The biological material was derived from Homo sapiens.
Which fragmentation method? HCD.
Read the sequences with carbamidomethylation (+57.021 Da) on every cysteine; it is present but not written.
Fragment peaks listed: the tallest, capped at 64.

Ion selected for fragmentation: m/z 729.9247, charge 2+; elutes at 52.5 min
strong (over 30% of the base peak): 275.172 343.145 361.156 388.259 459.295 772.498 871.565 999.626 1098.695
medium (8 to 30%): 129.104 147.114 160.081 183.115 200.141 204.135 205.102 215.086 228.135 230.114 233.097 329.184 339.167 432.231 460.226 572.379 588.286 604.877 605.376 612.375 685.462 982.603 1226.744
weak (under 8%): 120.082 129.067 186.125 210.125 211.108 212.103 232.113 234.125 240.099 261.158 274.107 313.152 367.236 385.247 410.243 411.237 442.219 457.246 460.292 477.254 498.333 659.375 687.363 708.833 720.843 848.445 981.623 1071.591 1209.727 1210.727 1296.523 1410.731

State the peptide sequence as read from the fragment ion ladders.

For the precursor at m/z 729.9247 in charge state 2+, the neutral mass is 1457.835 Da.

Take water plus a proton (19.018) as the start and read the y series from the C-terminus:
y1 147.114: +128.096 = K
y2 204.135: +57.021 = G
y3 275.172: +71.037 = A
y4 388.259: +113.087 = L/I
y5 459.295: +71.036 = A
y6 572.379: +113.084 = L/I
y7 685.462: +113.083 = L/I
y8 772.498: +87.036 = S
y9 871.565: +99.067 = V
y10 999.626: +128.061 = Q
y11 1098.695: +99.069 = V
y12 1226.744: +128.049 = Q
Whole peptide (MH+) minus the last y ion: 232.10 = a gap that fits M + T (order open)

b series, reading in from the N-terminus, initial value a proton (1.007):
b2 233.097: +232.090 = a gap that fits M + T (order open)
b3 361.156: +128.059 = Q
b4 460.226: +99.070 = V
b5 588.286: +128.060 = Q
b? 1071.591: +483.305 = an open gap

These singly charged ions give only part of the sequence: {232.090}QVQVSLLALAGK. Mass does not tell L from I, so L stands for either.

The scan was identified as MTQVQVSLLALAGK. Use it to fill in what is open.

232.090 = MT (calculated 232.088)
Calculated mass 1457.828 Da; observed 1457.835 Da.

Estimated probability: 99%
Peaks accounted for: y1 = 147.114; y2 = 204.135; y3 = 275.172; y4 = 388.259; y5 = 459.295; y6 = 572.379; y7 = 685.462; y8 = 772.498; y9 = 871.565; y10 = 999.626; y11 = 1098.695; y12 = 1226.744; b2 = 233.097; b3 = 361.156; b4 = 460.226; b5 = 588.286; b10 = 1071.591; y1-H2O = 129.104; y2-H2O = 186.125; y10-H2O = 981.623; y10-NH3 = 982.603; y12-NH3 = 1209.727; y12-H2O(2+) = 604.877; b2-H2O = 215.086; b3-H2O = 343.145; b4-H2O = 442.219; a2 = 205.102; a4 = 432.231; AG internal = 129.067; QV-CO internal = 200.141; TQ-H2O internal = 212.103; QV internal = 228.135; TQ internal = 230.114; TQV internal = 329.184; SLLA internal = 385.247; TQVQ internal = 457.246; y12-H2O(2+)+i = 605.376; y12-NH3+i = 1210.727